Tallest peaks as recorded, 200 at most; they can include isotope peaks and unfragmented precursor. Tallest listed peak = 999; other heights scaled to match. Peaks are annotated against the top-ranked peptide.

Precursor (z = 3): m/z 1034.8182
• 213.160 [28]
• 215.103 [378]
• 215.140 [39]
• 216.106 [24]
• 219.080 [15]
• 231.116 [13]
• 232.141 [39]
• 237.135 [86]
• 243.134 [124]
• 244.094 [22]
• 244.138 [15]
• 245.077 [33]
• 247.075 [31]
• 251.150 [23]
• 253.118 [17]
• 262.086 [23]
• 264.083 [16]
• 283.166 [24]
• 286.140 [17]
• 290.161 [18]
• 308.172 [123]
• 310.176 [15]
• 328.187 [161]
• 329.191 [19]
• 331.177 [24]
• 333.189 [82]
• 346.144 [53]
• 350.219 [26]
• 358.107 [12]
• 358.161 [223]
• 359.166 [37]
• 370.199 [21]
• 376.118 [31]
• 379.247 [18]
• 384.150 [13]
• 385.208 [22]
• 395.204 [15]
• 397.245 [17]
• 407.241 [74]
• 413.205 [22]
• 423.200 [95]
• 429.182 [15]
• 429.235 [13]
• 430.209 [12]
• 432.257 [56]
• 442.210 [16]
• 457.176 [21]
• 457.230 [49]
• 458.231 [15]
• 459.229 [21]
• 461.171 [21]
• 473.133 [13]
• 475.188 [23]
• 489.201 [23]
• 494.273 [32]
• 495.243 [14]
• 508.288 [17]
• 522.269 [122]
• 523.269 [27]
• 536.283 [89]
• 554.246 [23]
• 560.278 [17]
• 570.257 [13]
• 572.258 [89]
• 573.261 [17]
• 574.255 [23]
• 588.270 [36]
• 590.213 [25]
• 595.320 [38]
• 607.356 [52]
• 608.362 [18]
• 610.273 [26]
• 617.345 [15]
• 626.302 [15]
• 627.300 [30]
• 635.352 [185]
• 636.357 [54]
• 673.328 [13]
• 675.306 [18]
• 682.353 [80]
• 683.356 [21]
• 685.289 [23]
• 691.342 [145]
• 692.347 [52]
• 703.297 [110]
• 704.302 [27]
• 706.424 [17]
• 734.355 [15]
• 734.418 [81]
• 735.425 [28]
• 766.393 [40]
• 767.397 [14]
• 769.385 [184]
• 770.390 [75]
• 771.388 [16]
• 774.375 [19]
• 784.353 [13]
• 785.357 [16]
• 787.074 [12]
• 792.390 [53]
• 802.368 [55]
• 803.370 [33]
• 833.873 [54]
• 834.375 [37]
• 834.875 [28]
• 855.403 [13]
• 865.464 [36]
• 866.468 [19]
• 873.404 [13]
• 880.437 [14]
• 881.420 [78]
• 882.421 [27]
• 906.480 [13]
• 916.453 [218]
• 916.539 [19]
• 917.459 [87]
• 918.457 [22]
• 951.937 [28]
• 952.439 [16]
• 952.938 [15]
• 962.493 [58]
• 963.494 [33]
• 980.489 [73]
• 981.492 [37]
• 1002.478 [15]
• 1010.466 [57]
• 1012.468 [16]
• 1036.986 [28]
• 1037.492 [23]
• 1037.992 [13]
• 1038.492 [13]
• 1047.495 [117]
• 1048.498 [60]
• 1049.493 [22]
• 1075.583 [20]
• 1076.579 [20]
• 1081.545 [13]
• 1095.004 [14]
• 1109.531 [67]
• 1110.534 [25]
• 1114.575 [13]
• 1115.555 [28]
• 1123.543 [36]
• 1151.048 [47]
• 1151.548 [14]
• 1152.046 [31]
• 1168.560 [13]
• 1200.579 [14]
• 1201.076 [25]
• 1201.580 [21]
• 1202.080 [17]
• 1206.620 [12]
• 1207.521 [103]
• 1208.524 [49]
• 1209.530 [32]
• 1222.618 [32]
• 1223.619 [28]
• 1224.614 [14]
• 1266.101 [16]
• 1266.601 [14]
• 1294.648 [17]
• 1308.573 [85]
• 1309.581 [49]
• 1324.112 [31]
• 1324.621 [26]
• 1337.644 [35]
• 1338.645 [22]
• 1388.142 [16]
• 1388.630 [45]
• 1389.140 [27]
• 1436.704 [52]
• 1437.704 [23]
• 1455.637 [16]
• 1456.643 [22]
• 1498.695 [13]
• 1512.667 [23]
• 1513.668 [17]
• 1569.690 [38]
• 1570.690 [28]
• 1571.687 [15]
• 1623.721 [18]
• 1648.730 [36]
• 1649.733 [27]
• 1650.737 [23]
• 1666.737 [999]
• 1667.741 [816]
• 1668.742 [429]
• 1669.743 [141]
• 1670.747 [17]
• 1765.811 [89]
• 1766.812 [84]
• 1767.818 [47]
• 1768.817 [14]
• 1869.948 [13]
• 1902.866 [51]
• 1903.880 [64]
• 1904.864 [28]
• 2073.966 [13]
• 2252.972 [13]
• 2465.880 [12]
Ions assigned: int VL at 213.160, b2 at 215.103, int LE-CO at 215.140, b2 13C at 216.106, int DM-CO at 219.080, int MV at 231.116, y2 at 232.141, int HV at 237.135, int LE at 243.134, int LE 13C at 244.138, int ED at 245.077, int DM at 247.075, int IH at 251.150, int TC(cam) at 262.086, int IDG at 286.140, int GIH at 308.172, b3-H2O at 310.176, b3 at 328.187, b3 13C at 329.191, y3 at 333.189, int DMV at 346.144, int IHV at 350.219, int EDM-H2O at 358.107, int LED at 358.161, int LED 13C at 359.166, int EDM at 376.118, int VIDG at 385.208, int GIHV at 407.241, int DGIH at 423.200, a4 at 429.235, y4 at 432.257, b4 at 457.230, b4 13C at 458.231, int DMVI at 459.229, int EDMV at 475.188, int LEDM at 489.201, b5-H2O at 554.246, b5 at 572.258, b5 13C at 573.261, y5 at 595.320, a6 at 675.306, y6 at 682.353, y6 13C at 683.356, b6-H2O at 685.289, b6 at 703.297, b6 13C at 704.302, y7 at 769.385, y7 13C at 770.390, y7 13C2 at 771.388, a7 at 774.375, b7-H2O at 784.353, b7 at 802.368, b7 13C at 803.370, y15++ at 833.873, y15++ 13C at 834.375, y15++ 13C2 at 834.875, y8 at 916.453, y8 13C at 917.459, y8 13C2 at 918.457, y17++ at 951.937, y17++ 13C at 952.439, y17++ 13C2 at 952.938, b9-H2O at 1012.468, y19++ at 1036.986, y19++ 13C at 1037.492, y19++ 13C2 at 1037.992, y19++ 13C3 at 1038.492, y9 at 1047.495, y9 13C at 1048.498, y9 13C2 at 1049.493, y21++ at 1151.048, y21++ 13C at 1151.548, y21++ 13C2 at 1152.046, b11 at 1200.579, b11 13C at 1201.580, y10 at 1207.521, y10 13C at 1208.524, y10 13C2 at 1209.530, y23++ at 1266.101, y23++ 13C at 1266.601, y11 at 1308.573, y11 13C at 1309.581, b12 at 1337.644, b12 13C at 1338.645, y25++ at 1388.142, b13 at 1436.704, b13 13C at 1437.704, y12 at 1455.637, y12 13C at 1456.643, y13 at 1512.667, y13 13C at 1513.668, y14 at 1569.690, y14 13C at 1570.690, y14 13C2 at 1571.687, y15-H2O at 1648.730, y15-H2O 13C at 1649.733, y15-H2O 13C2 at 1650.737, y15 at 1666.737, y15 13C at 1667.741, y15 13C2 at 1668.742, y15 13C3 at 1669.743, y16 at 1765.811, y16 13C at 1766.812, y16 13C2 at 1767.818, y16 13C3 at 1768.817, y17 at 1902.866, y17 13C at 1903.880
Suggested sequence: DVLEDMVIDGIHVPGGFTC(cam)MFSSYVTGR
Confidence in the match: 99%
Alternative assignments: none found
Modifications: carbamidomethylation on C19
Precursor error: +1.0 ppm
Backbone bonds with an ion: 23 of 27
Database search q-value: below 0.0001
Protein: Cholesterol 24-hydroxylase (LOC127367917, A0A8C4HU88)
Measured neutral mass: 3101.433 Da
Stretches of unproven order: D1-V2, I8-D9, G10-I11, G27-R28

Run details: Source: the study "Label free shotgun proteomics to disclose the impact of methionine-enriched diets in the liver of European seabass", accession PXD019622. The sample was obtained from Dicentrarchus labrax. Experimental condition: material: liver; time: 85 days of feeding. The protease used was trypsin. Data were collected on Q Exactive.